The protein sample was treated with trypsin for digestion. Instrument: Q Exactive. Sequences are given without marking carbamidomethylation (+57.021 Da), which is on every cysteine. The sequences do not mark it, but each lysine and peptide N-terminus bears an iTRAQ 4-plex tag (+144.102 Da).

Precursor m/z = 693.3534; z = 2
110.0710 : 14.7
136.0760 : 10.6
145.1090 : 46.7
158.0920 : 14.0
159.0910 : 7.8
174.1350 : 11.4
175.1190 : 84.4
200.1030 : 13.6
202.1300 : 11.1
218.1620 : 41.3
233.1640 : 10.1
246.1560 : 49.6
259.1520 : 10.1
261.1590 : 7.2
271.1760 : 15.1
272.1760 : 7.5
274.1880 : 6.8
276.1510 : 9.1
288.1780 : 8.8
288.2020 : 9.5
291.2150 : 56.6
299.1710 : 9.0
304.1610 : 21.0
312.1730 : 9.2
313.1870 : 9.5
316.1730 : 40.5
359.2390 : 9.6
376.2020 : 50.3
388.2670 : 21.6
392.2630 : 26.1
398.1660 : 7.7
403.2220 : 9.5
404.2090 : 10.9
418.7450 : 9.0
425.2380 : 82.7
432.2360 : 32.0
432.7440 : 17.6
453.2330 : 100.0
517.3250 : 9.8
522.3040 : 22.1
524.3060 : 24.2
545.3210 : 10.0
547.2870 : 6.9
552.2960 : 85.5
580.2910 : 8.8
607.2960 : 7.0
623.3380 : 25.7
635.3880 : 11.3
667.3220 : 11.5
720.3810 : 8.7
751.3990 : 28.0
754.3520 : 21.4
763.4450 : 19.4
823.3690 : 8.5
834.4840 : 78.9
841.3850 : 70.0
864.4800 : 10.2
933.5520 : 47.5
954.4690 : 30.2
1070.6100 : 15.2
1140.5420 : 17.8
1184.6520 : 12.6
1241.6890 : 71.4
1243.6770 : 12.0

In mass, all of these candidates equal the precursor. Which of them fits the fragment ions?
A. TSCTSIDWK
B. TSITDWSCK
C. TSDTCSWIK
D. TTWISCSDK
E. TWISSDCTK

Option E: TWISSDCTK. b and y ions with a match: 3 for A, 3 for B, 3 for C, 3 for D and 11 for E.

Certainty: 0.99
Peak identities:
- y1, 291.2150
- y2, 392.2630
- y3, 552.2960
- y4, 667.3220
- y5, 754.3520
- y6, 841.3850
- y7, 954.4690
- y8, 1140.5420
- b1, 246.1560
- b2, 432.2360
- b3, 545.3210
- y1-NH3, 274.1880
- y6-H2O, 823.3690
- a1, 218.1620
- a3, 517.3250
- immonium W, 159.0910
- tag ion, 145.1090